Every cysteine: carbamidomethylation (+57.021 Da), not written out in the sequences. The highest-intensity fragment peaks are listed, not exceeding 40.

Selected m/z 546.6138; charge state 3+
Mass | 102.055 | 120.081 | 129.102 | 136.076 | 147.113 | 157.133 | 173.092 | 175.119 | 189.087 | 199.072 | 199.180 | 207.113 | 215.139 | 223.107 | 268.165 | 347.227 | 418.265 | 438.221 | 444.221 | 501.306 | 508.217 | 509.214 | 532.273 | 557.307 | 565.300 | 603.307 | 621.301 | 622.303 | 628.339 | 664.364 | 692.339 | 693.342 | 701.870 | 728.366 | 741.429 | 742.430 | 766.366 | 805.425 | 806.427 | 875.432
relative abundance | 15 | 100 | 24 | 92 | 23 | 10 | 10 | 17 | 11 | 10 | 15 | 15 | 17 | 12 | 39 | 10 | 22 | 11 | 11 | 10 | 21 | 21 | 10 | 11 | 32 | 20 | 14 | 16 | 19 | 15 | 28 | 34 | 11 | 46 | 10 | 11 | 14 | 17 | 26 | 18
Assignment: AIEKADMLYAEIDR (90%)
Mods: none
Elemental formula: C71H116N18O24S
Calculated mass: 1636.8131 Da
Explained intensity: 23%
Cleavages seen: 5 of 13
Residues whose order the peaks leave open: A1-D6, M7-L8, E11-D13
Ions assigned:
102.06 imm(E)
136.08 imm(Y)
157.13 a_2
175.12 y_1
532.27 y_4
603.31 y_5
628.34 b_6
766.37 y_6
Further peaks fit a co-eluting peptide: ESFYM[Oxidation]ASLK (2+), giving y_1 147.11, y_3 347.23, y_4 418.27, y_5 565.30, y_6 728.37, y_7 875.43

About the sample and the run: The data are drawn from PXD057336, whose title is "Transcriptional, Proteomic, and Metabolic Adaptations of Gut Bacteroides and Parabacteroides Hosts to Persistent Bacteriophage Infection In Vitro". Digestion of the proteins employed trypsin. How were the spectra acquired? On Orbitrap Exploris 480, using HCD.